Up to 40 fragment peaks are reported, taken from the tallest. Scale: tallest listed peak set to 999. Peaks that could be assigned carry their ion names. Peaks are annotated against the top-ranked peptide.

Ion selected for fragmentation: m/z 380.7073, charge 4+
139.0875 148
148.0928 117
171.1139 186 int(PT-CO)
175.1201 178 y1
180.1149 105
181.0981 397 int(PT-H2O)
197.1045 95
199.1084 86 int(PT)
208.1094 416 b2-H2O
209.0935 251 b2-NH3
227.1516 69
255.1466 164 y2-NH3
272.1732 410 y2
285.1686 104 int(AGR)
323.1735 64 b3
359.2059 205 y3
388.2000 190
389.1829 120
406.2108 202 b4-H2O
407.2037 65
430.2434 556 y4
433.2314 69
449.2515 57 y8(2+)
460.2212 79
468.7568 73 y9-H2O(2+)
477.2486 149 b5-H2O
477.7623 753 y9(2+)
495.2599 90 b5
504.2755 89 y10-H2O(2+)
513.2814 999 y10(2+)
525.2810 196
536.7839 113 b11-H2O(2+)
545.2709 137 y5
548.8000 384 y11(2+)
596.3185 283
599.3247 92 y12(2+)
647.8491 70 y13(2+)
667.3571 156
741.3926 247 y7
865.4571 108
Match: QPPTAAGRPVDASPR
Confidence in the match: 99%
PTMs: none
Chemical formula: C64H106N22O21
Theoretical neutral mass: 1518.7903 Da
Protein: Cytoplasmic dynein 1 light intermediate chain 1 (DYNC1LI1, Q9Y6G9)
Organism: Homo sapiens

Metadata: Sample: Homo sapiens. Digest: trypsin. Precursors were fragmented using HCD.